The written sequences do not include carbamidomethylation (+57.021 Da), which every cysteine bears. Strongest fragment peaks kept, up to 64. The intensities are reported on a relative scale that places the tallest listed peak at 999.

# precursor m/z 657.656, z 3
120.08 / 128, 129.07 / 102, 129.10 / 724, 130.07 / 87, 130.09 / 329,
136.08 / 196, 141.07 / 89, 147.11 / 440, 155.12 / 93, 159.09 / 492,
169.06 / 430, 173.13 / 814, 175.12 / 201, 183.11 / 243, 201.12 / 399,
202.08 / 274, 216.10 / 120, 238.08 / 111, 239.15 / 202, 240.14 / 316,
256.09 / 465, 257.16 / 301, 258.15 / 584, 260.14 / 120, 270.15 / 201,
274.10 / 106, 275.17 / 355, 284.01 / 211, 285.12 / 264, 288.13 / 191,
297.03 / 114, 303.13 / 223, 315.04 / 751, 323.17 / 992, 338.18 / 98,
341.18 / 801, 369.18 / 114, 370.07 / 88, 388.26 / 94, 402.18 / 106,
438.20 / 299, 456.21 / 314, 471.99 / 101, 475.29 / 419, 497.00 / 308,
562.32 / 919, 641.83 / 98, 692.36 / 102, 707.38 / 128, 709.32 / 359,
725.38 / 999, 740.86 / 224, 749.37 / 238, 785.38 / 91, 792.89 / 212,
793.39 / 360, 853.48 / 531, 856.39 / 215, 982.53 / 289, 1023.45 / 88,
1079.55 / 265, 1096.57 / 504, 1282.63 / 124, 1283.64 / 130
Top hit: EGSLSNTWNEKYSSLQK 0.99
Modified residues: none; Elemental formula: C85H131N23O31; Share of listed intensity explained: 67%; Cleavages seen: 14 of 16; Species: Homo sapiens; Observed mass: 1969.946 Da; Residues the ladder does not order: E1-S3
Ions assigned:
ion	m/z
y1-H2O	129.10
y1-NH3	130.09
imm Y	136.08
y1	147.11
imm W	159.09
b2-H2O	169.06
SL-CO internal	173.13
SL-H2O internal	183.11
SL internal	201.12
SN internal	202.08
NT internal	216.10
b3-H2O	256.09
y2-H2O	257.16
y2-NH3	258.15
b3	274.10
y2	275.17
SNT-H2O internal	285.12
SNT internal	303.13
b4-H2O	369.18
y3	388.26
NTW internal	402.18
b5-H2O	456.21
y4	475.29
y5	562.32
y10 2+	641.83
y11 2+	692.36
y6-H2O	707.38
y6	725.38
y12-NH3 2+	740.86
y12 2+	749.37
y13 2+	792.89
y13 2+ 13C	793.39
y7	853.48
y8	982.53
y9-NH3	1079.55
y9	1096.57
y10	1282.63
y10 13C	1283.64

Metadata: Species sampled: Homo sapiens. The proteins had been digested by trypsin. Acquired with HCD fragmentation.